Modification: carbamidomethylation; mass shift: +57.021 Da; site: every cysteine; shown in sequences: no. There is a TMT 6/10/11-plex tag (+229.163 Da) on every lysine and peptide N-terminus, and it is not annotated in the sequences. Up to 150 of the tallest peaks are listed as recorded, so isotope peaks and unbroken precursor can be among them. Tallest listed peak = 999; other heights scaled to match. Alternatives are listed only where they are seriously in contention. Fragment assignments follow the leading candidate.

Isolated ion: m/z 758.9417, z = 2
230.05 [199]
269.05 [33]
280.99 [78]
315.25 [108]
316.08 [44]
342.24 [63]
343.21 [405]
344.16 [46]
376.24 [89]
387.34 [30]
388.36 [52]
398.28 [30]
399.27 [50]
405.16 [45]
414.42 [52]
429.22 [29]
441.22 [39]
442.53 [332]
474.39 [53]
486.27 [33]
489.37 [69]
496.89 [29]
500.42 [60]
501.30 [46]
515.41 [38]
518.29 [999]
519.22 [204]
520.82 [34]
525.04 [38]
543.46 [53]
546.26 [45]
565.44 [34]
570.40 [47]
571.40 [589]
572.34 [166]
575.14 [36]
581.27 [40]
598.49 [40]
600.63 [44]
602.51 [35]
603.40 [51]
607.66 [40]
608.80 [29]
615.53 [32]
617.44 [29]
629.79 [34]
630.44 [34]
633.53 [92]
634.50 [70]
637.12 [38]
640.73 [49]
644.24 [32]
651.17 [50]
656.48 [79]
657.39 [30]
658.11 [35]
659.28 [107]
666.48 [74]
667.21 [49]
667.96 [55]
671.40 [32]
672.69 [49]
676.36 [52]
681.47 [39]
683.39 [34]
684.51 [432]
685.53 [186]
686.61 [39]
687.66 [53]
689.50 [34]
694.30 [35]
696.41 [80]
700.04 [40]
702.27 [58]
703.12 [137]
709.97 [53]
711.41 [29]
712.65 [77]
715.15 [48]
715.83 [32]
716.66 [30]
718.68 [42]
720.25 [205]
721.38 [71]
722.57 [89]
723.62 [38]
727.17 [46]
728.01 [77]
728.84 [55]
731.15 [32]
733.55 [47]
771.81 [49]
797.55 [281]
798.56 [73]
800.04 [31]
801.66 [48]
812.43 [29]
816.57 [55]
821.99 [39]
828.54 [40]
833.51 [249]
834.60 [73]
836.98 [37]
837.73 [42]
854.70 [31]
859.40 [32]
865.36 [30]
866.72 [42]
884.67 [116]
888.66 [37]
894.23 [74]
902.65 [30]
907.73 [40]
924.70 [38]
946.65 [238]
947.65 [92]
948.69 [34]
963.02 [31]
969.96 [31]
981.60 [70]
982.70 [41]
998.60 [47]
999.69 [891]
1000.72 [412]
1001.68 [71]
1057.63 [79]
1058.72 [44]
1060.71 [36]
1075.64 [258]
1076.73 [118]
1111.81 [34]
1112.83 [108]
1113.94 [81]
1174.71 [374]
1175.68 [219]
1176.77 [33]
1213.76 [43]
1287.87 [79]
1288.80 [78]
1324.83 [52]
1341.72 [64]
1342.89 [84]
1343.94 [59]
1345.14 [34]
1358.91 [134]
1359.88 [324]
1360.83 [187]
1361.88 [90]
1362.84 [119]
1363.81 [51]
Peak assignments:
m/z 518.29: y4
m/z 633.53: y5
m/z 833.51: y7
m/z 946.65: y8
m/z 1075.64: y9
m/z 1174.71: y10
m/z 343.21: b1
m/z 442.53: b2
m/z 571.40: b3
m/z 684.51: b4
m/z 797.55: b5
m/z 884.67: b6
m/z 999.69: b7
m/z 1112.83: b8
m/z 1213.76: b9
m/z 1342.89: b10
m/z 1057.63: y9-H2O
m/z 666.48: b4-H2O
m/z 866.72: b6-H2O
m/z 981.60: b7-H2O
m/z 1324.83: b10-H2O
m/z 315.25: a1
m/z 414.42: a2
m/z 543.46: a3
m/z 656.48: a4
m/z 519.22: y4 isotope
m/z 572.34: b3 isotope
m/z 685.53: b4 isotope
m/z 798.56: b5 isotope
m/z 834.60: y7 isotope
m/z 947.65: y8 isotope
m/z 982.70: b7-H2O isotope
m/z 1000.72: b7 isotope
m/z 1058.72: y9-H2O isotope
m/z 1076.73: y9 isotope
m/z 1113.94: b8 isotope
m/z 1175.68: y10 isotope
m/z 1343.94: b10 isotope
Call: LVELLSDITER 99%
Modified residues: only the fixed ones
Mass error: -1.5 ppm
Explained intensity: 56%
Bonds covered: 10 of 10
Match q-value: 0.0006
Residues the ladder does not order: none

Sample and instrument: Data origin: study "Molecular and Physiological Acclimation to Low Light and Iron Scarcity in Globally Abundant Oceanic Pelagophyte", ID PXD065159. The sample is from Pelagomonas calceolata. Conditions of this sample: strain: CCMP1756; material: cells; medium: Aquil synthetic seawater; mixed conditions: iron replete, deplete and resupply at high and low light, day and night, plus pooled reference; fraction: 4. Cleavage enzyme: trypsin. Setup: LTQ Orbitrap Velos, CID. Fragments were measured at unit resolution, so match them within 0.5 m/z.